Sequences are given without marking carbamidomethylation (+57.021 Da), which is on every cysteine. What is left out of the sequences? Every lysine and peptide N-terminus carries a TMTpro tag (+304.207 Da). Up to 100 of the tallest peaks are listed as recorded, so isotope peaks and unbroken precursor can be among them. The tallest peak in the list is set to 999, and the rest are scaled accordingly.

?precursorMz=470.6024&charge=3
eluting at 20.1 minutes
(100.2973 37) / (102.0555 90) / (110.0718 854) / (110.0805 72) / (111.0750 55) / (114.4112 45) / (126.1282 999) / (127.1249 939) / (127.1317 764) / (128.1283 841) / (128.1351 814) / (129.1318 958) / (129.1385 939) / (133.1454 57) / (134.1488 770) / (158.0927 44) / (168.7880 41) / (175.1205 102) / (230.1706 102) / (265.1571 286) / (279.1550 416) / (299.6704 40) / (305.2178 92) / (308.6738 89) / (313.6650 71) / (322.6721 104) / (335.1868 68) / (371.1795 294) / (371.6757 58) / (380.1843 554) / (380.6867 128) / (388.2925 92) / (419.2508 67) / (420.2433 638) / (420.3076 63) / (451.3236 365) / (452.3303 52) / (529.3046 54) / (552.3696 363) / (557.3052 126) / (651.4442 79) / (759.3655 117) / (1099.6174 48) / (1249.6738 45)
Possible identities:
1. DHSDVTK: 99%
Theoretical neutral mass: 1408.7807 Da
Error: +3.3 ppm
From protein: Cyclin-L1 (Ccnl1, Q52KE7)
Position in protein: 486-492
Measured neutral mass: 1408.785 Da
Order not fixed by the main ion series: none
Peak assignments:
ion	m/z
y1	451.3236
y2	552.3696
y3	651.4442
b1	420.2433
b2	557.3052
b2++	279.1550
b3++	322.6721
b4	759.3655
b4++	380.1843
b3-H2O++	313.6650
b4-H2O++	371.1795
a2	529.3046
immonium H	110.0718
whole tag	305.2178
tag reporter	126.1282
tag reporter	127.1249
tag reporter	127.1317
tag reporter	128.1283
tag reporter	128.1351
tag reporter	129.1318
tag reporter	129.1385
tag reporter	133.1454
tag reporter	134.1488
immonium H 13C	111.0750
b4++ 13C	380.6867
y1 13C	452.3303

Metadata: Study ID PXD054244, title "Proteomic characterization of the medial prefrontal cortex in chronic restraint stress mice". Species sampled: Mus musculus. Sample conditions: material: medial prefrontal cortex. Proteolytic enzyme: trypsin. The experiment used Orbitrap Fusion Lumos as its mass spectrometer.